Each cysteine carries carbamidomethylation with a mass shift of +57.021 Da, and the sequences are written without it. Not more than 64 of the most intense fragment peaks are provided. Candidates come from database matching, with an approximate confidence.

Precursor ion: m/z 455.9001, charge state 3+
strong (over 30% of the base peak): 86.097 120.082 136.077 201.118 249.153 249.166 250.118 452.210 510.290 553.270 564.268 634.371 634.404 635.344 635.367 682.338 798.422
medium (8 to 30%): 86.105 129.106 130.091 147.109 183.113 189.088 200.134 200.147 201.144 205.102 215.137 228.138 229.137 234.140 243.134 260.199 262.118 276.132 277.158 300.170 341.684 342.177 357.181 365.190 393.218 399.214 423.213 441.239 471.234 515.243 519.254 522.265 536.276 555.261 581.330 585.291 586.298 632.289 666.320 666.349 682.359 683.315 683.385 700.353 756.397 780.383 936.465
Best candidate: NLAMGVNLTSMSK (prob. 0.99)
Formula: C56H100N16O19S2; Monoisotopic mass: 1364.6792 Da; Mass error: -0.5 ppm; Share of listed intensity explained: 23%; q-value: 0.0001; Observed mass: 1364.678 Da
Ion assignments: 553.270 [y5]; 452.210 [y4]; 86.097 [immonium L/I]; 682.338 [b7-H2O]; 586.298 [b6]; 683.315 [b7-NH3]; 234.140 [y2]; 365.190 [y3]; 228.138 [b2]; 780.383 [y7]; 936.465 [y9]; 666.349 [y6]; 700.353 [b7]

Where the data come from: This one is from Homo sapiens. The sample: material: induced pluripotent stem cells; strain: 32R1-P32. Cleavage enzyme: trypsin. Instrument of acquisition: TripleTOF 5600.